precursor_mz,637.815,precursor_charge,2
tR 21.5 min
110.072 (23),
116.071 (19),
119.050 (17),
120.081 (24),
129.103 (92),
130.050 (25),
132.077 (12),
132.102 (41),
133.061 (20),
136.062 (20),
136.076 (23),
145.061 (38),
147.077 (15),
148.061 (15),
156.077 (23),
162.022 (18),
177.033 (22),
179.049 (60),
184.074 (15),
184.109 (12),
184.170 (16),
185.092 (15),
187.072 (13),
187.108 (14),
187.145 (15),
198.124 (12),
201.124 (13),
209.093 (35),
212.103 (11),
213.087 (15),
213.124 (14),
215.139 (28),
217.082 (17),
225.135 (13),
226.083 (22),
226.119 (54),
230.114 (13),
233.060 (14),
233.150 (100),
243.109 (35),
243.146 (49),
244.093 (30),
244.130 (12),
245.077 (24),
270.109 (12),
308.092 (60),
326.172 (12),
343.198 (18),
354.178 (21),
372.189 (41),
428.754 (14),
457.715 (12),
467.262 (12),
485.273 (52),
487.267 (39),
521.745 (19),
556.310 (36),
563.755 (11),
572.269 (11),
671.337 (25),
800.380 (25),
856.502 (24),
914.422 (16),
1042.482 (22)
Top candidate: NKELADENQTL, almost certain, 99%
Formula: C52H87N15O22; Calculated monoisotopic mass: 1273.6150 Da; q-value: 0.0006; Protein match: NSFL1 cofactor p47 (Nsfl1c, Q9CZ44); Location: 345-355; Protein's organism: Mus musculus; Neutral mass: 1273.615 Da; Residues whose order the peaks leave open: N1-K2
Ion assignments:
233.150: y2
226.119: b2-NH3
485.273: b4
243.146: b2
132.102: y1
372.189: b3
556.310: b5
215.139: y2-H2O
800.380: b7
671.337: b6
1042.482: b9
354.178: b3-H2O
521.745: b9^2
343.198: y3-H2O
914.422: b8
225.135: b2-H2O
457.715: b8^2
467.262: b4-H2O
563.755: b10-NH3^2
572.269: b10^2

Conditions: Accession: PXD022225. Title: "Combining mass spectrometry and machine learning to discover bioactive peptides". Taxonomy: Mus musculus. These peptides were analyzed without prior protease digestion. The peptide ions were fragmented by HCD.